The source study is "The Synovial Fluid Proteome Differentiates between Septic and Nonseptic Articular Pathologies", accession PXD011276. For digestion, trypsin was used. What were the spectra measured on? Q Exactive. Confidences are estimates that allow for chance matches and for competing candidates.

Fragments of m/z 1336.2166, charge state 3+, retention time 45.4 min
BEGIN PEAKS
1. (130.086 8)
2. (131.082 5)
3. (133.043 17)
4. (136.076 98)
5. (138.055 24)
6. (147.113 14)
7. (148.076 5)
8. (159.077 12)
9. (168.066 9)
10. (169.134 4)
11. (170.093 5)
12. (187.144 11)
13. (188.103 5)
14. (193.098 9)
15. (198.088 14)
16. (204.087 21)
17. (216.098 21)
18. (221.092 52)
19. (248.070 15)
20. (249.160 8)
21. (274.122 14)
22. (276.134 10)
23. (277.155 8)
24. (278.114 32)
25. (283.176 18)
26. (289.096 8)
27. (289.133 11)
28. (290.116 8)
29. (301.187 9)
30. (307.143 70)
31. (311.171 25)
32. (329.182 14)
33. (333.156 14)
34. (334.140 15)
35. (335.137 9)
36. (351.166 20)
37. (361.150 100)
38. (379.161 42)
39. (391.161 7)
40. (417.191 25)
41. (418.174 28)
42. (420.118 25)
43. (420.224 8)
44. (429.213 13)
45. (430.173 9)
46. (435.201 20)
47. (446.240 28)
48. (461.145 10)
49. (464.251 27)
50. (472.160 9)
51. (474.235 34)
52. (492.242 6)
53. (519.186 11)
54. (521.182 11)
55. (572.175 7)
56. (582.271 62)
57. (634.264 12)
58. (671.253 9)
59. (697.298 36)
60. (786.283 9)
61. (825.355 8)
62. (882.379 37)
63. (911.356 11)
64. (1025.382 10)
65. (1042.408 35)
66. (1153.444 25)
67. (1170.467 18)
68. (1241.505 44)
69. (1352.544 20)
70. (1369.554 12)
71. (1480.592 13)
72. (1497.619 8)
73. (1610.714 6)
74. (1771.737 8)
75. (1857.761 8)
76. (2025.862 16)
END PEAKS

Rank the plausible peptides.
YGGTIC(+57.02)SGDVWDQASC(+57.02)HSPASC(+57.02)LQQAQC(+57.02)GQDFQC(+57.02)K - very strong, 99%

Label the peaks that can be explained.
147.113: y1 | 307.143: y2 | 435.201: y3 | 582.271: y4 | 697.298: y5 | 825.355: y6 | 882.379: y7 | 1042.408: y8 | 1170.467: y9 | 1241.505: y10 | 1369.554: y11 | 1497.619: y12 | 1610.714: y13 | 1857.761: y15 | 2025.862: y17 | 221.092: b2 | 278.114: b3 | 379.161: b4 | 492.242: b5 | 911.356: b9 | 130.086: y1-NH3 | 289.133: y2-H2O | 290.116: y2-NH3 | 417.191: y3-H2O | 418.174: y3-NH3 | 1025.382: y8-NH3 | 1153.444: y9-NH3 | 1352.544: y11-NH3 | 1480.592: y12-NH3 | 361.150: b4-H2O | 474.235: b5-H2O | 634.264: b6-H2O | 193.098: a2 | 351.166: a4 | 464.251: a5 | 131.082: internal-GT-CO | 159.077: internal-GT | 198.088: internal-GGT-H2O | 216.098: internal-GGT | 248.070: internal-C(+57.02)S | 274.122: internal-IC(+57.02) | 276.134: internal-FQ | 289.096: internal-QC(+57.02) | 329.182: internal-GGTI | 391.161: internal-QDF | 420.118: internal-C(+57.02)SGD | 430.173: internal-WDQ | 461.145: internal-C(+57.02)GQD | 472.160: internal-SC(+57.02)HS | 133.043: imm C(cam) | 136.076: imm Y

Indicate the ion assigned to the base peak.
At m/z 361.150 the ion is b4-H2O, which denotes the first 4 residues (YGGT), charge 1+ after loss of water.